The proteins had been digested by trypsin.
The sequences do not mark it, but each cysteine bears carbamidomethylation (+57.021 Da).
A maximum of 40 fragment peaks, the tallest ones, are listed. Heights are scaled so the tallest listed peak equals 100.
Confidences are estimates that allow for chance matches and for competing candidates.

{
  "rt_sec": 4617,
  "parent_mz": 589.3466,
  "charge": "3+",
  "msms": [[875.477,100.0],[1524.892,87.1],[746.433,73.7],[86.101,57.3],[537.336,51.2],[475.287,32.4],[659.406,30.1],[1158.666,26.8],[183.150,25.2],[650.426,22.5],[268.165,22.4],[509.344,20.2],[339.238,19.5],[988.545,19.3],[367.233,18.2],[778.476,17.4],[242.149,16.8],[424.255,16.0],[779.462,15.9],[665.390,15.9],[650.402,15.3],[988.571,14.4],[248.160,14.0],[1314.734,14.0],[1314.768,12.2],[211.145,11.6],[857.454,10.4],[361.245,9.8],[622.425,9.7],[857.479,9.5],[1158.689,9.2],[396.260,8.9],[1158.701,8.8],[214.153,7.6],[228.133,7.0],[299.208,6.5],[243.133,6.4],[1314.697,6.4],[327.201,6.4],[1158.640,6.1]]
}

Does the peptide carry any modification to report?
No, none.

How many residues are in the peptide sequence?
Residue count: 18.

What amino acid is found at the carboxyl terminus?
Lysine (K)

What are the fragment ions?
ion	m/z
y2 +TK	248.160
y3 +L	361.245
y4 +N	475.287
y6 +AI	659.406
y7 +S	746.433
y8 +E	875.477
y9 +I	988.571
y11 +GL	1158.666
y13 +GV	1314.768
y15 +PI	1524.892
b3 +GAI	242.149
b8	665.390
b9 +L	778.476
y8-H2O	857.479
a3	214.153
int IP-CO	183.150
int IP	211.145
int IN	228.133
int IE	243.133
int PIG	268.165
int IGVG	327.201
int PIGV	367.233
int PIGVG	424.255
int PIGVGL	537.336

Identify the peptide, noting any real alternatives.
GAIPIGVGLIESAINLTK (secure, 99%)

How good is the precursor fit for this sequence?
The computed m/z is 589.3523; the error is therefore -9.6 ppm.